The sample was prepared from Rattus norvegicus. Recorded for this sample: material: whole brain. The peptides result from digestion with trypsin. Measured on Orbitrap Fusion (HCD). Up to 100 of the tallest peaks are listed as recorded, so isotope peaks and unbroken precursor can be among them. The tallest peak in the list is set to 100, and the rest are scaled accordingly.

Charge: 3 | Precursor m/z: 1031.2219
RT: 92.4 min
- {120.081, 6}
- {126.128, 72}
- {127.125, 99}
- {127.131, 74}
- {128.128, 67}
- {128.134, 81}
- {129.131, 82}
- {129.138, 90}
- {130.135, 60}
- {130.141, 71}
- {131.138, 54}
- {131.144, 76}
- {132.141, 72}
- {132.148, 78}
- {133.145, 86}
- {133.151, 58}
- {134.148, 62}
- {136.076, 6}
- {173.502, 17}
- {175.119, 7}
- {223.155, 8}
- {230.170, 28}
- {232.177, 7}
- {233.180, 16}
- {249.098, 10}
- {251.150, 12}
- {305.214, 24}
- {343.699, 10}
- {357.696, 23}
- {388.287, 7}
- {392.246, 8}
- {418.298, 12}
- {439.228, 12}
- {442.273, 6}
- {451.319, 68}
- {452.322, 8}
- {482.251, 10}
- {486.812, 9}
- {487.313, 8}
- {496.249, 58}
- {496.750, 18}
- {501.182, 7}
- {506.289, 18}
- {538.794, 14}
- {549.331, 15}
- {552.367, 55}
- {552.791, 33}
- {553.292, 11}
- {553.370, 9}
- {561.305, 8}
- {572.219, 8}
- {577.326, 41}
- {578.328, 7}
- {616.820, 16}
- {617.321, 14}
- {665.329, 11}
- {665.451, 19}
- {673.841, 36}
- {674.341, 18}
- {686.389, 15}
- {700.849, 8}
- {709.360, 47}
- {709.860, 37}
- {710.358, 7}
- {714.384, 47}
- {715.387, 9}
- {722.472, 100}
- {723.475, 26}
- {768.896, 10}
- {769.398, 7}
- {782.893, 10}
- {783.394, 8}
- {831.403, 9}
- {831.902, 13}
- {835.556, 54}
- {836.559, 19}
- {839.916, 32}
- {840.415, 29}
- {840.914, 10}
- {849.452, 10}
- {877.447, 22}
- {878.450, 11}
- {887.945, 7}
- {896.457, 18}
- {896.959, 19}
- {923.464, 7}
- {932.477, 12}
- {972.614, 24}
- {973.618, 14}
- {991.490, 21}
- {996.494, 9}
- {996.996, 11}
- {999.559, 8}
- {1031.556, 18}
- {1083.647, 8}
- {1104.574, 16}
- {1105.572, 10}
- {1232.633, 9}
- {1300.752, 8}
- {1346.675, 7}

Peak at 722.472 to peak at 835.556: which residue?
The distance between the peaks is 113.084, which fits the residue mass of leucine or isoleucine (L/I), 113.084.

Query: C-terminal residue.
The residue is lysine (K).

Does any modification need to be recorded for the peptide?
Yes; a TMTpro tag on the N-terminus and a TMTpro tag on K22.

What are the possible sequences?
{"[TMTpro]-SNAHYNLQNAFNLAEQHLGLTK[TMTpro]": "99%"}

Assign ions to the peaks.
  451.319 y1
  552.367 y2
  665.451 y3
  722.472 y4
  835.556 y5
  972.614 y6
  486.812 y6++
  1300.752 y9
  392.246 b1
  506.289 b2
  577.326 b3
  714.384 b4
  357.696 b4++
  877.447 b5
  439.228 b5++
  991.490 b6
  496.249 b6++
  1104.574 b7
  552.791 b7++
  1232.633 b8
  616.820 b8++
  1346.675 b9
  673.841 b9++
  709.360 b10++
  782.893 b11++
  839.916 b12++
  896.457 b13++
  996.494 b15++
  1083.647 y7-NH3
  665.329 b9-NH3++
  700.849 b10-NH3++
  831.403 b12-NH3++
  887.945 b13-NH3++
  923.464 b14-NH3++
  549.331 a3
  686.389 a4
  849.452 a5
  223.155 int(HL-CO)
  251.150 int(HL)
  120.081 imm. F
  136.076 imm. Y
  305.214 cleaved tag
  126.128 reporter ion
  127.125 reporter ion
  127.131 reporter ion
  128.128 reporter ion
  128.134 reporter ion
  129.131 reporter ion
  129.138 reporter ion
  130.135 reporter ion
  130.141 reporter ion
  131.138 reporter ion
  131.144 reporter ion
  132.141 reporter ion
  132.148 reporter ion
  133.145 reporter ion
  133.151 reporter ion
  134.148 reporter ion
  452.322 y1 13C
  487.313 y6++ 13C
  496.750 b6++ 13C
  553.292 b7++ 13C
  553.370 y2 13C
  578.328 b3 13C
  617.321 b8++ 13C
  674.341 b9++ 13C
  709.860 b10++ 13C
  710.358 b10++ 13C2
  715.387 b4 13C
  723.475 y4 13C
  783.394 b11++ 13C
  831.902 b12-NH3++ 13C
  836.559 y5 13C
  840.415 b12++ 13C
  840.914 b12++ 13C2
  878.450 b5 13C
  896.959 b13++ 13C
  973.618 y6 13C
  996.996 b15++ 13C
  1105.572 b7 13C